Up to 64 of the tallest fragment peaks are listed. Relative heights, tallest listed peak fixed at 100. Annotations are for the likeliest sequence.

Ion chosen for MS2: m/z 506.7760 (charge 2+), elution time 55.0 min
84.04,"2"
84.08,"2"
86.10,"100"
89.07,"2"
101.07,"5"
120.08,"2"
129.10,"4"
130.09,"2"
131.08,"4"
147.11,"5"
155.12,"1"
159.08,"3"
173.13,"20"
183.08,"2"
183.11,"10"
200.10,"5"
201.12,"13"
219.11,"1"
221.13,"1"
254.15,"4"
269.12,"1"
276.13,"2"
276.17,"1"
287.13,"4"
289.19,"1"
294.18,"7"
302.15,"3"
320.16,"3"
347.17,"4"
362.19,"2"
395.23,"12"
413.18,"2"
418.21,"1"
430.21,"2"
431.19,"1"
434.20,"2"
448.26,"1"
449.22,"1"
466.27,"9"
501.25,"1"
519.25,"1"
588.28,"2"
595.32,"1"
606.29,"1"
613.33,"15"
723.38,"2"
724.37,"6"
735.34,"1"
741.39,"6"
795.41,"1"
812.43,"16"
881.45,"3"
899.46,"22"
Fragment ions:
- immonium Q-NH3, 84.04
- immonium K-NH3, 84.08
- immonium L/I, 86.10
- immonium Q, 101.07
- immonium F, 120.08
- y1-H2O, 129.10
- y1-NH3, 130.09
- int. SA-CO, 131.08
- y1, 147.11
- int. SA, 159.08
- a2, 173.13
- b2-H2O, 183.11
- int. AQ, 200.10
- b2, 201.12
- int. FA, 219.11
- b3-H2O, 254.15
- int. SAQ-H2O, 269.12
- int. QF, 276.13
- y2-H2O, 276.17
- int. SAQ, 287.13
- y2, 294.18
- int. FAT-H2O, 302.15
- int. FAT, 320.16
- int. AQF, 347.17
- y6-H2O²⁺, 362.19
- y3, 395.23
- int. AQFA, 418.21
- int. SAQF, 434.20
- y4, 466.27
- y5-H2O, 595.32
- y5, 613.33
- y6-H2O, 723.38
- y6-NH3, 724.37
- y6, 741.39
- y7, 812.43
- y8-H2O, 881.45
- y8, 899.46
Best candidate: ISAQFATFK (99%)
Calculated mass: 1011.5389 Da | Share of listed intensity explained: 93% | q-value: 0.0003 | Protein match: Outer membrane lipoprotein carrier protein LolA (PBR_1471, D8DTI7) | Position in protein: 102-110 | Measured neutral mass: 1011.537 Da

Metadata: The biological source of the sample is Segatella baroniae B14. Conditions of this sample: strain: B14; material: cells; medium: M2-B. Proteins were proteolysed with trypsin. How were the spectra acquired? On Q Exactive HF, using HCD.